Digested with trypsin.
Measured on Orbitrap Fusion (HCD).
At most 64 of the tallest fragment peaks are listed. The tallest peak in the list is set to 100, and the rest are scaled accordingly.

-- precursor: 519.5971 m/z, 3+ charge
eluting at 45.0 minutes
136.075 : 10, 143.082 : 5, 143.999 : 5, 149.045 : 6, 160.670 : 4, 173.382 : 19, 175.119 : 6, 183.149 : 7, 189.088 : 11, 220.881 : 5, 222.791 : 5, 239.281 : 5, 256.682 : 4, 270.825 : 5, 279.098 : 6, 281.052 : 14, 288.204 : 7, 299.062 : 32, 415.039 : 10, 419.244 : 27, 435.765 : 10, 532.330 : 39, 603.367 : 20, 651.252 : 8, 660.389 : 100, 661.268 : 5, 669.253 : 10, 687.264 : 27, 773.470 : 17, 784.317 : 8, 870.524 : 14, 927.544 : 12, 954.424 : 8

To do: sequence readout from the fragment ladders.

With a charge of 3+, the precursor at m/z 519.5971 amounts to 1555.769 Da as a neutral molecule.

y series, read from the C-terminus, beginning at water plus a proton (19.018):
y1 175.119: +156.101 = R
y2 288.204: +113.085 = L/I
y3 419.244: +131.040 = M
y4 532.330: +113.086 = L/I
y5 603.367: +71.037 = A
y6 660.389: +57.022 = G
y7 773.470: +113.081 = L/I
y8 870.524: +97.054 = P
y9 927.544: +57.020 = G
Gap from the last y ion to MH+: 629.23 = an unread stretch

b ions read from the N-terminal end; the starting point is a proton (1.007):
b2 189.088: +188.081 = perhaps G + M, or S + T (order unknown)
b ion 687.264: +498.176 = an unread stretch
b ion 784.317: +97.053 = P
b ion 954.424: +170.107 = perhaps A + V, or G + L/I (order unknown)

Joining the ladders at b 189.088 and y 927.544: 441.15 = an unread stretch

Together the steps give <gap 188.081><gap 441.15>GPLGALMLR, with each open stretch written as its mass. Any L could be I.

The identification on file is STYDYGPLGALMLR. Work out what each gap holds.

The gap of 188.081 is ST, calculated 188.080.
The gap of 441.15 is YDY, calculated 441.154.
Its calculated mass is 1555.770 Da, and the precursor gives 1555.769.

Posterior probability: 0.99
Fragment ions: y1 = 175.12; y2 = 288.20; y3 = 419.24; y4 = 532.33; y5 = 603.37; y6 = 660.39; y7 = 773.47; y8 = 870.52; y8^2+ = 435.77; y9 = 927.54; b2 = 189.09; b6 = 687.26; b7 = 784.32; b9 = 954.42; b6-18 = 669.25; int YD = 279.10; Imm-Y = 136.08